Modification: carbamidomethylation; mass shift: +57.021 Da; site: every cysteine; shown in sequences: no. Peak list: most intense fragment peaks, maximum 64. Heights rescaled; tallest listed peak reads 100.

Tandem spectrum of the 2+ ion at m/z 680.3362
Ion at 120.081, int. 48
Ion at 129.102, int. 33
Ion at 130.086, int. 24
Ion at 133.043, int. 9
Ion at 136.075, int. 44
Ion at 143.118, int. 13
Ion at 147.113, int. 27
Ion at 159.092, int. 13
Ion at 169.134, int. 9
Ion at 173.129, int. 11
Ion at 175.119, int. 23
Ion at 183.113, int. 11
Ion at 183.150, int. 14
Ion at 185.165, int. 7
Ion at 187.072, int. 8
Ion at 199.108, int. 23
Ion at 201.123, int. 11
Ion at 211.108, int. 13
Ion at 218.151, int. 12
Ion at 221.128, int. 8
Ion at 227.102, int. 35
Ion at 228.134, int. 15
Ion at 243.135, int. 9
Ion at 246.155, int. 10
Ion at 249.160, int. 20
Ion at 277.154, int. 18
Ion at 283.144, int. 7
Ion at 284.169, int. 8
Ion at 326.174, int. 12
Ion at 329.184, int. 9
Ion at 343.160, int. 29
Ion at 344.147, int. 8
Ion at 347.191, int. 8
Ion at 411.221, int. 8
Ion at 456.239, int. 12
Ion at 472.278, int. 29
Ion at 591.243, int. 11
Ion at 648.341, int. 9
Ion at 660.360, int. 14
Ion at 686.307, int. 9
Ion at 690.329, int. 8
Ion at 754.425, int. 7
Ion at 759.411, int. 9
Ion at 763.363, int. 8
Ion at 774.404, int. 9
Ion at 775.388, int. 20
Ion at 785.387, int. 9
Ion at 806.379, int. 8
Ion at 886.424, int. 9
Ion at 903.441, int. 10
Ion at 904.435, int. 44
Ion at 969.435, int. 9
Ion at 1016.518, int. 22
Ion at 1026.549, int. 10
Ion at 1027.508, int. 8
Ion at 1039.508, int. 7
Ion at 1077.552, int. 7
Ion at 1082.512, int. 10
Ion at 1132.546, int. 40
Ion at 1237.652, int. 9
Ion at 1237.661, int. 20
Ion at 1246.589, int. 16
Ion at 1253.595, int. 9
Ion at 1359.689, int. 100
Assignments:
- y(1) +K, 147.113
- y(2) +A, 218.151
- y(3) +Q[Deamidated], 347.191
- y(6) +ALQ[Deamidated], 660.360
- y(7) +D, 775.388
- y(8) +E, 904.435
- y(10) +DL, 1132.546
- y(11) +N, 1246.589
- b(2) +LN, 228.134
- b(3) +D, 343.160
- b(4) +L, 456.239
- y(1)-H2O, 129.102
- y(1)-NH3, 130.086
- y(2)-NH3, 201.123
- y(3)-H2O, 329.184
- y(8)-H2O, 886.424
- b(2)-NH3, 211.108
Match: LNDLEDALQ[Deamidated]Q[Deamidated]AK
Posterior probability: 95%
Modified residues: deamidation on Q9 and deamidation on Q10
Mass error: +1.0 ppm
Bonds covered: 9 of 11
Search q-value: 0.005
Source protein: Keratin, type II cytoskeletal 1 (KRT1, P04264)
Location: 444-455

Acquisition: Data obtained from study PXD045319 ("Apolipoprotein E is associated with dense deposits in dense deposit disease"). The origin of the sample is Homo sapiens. Sample details: material: laser-microdissected glomeruli (FFPE kidney biopsy). Enzyme: trypsin.